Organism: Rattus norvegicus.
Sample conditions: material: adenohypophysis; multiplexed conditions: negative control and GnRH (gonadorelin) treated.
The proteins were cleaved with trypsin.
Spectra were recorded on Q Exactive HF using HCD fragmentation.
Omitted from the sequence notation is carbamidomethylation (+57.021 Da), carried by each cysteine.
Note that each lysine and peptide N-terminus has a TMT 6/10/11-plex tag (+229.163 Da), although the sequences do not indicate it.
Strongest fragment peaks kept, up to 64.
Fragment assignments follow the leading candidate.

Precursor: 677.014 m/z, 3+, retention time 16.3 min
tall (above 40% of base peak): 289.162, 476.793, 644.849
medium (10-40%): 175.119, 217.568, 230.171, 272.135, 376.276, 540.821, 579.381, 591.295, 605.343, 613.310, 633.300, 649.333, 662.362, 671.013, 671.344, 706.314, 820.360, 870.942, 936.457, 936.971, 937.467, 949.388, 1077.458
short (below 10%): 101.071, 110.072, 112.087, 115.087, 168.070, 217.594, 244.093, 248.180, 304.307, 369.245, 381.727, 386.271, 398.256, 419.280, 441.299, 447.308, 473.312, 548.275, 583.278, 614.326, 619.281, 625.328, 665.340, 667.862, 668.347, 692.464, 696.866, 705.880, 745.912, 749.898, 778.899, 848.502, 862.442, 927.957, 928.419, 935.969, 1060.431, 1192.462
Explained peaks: 175.119 y1; 289.162 y2; 619.281 y5; 706.314 y6; 820.360 y7; 949.388 y8; 1077.458 y9; 1192.462 y10; 386.271 b1; 419.280 b5^2+; 476.793 b6^2+; 540.821 b7^2+; 605.343 b8^2+; 662.362 b9^2+; 705.880 b10^2+; 870.942 b13^2+; 927.957 b14^2+; 272.135 y2-17; 1060.431 y9-17; 579.381 b3-17; 692.464 b4-17; 696.866 b10-18^2+; 862.442 b13-17^2+; 671.013 precursor-18^3+; 671.344 precursor-17^3+; 244.093 int(QD); 101.071 imm(Q); 112.087 imm(R-17); 230.171 cleaved tag
ID: RPLLQDQENSSQDNR - 99%
Formula: C79[13C]4H138N27[15N]O31 | Monoisotopic mass: 2028.0187 Da | Share of listed intensity explained: 60% | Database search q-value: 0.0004 | From protein: PHD finger protein 3 (Phf3, D3ZKI5) | Location: 1579-1593 | Taxon: Rattus norvegicus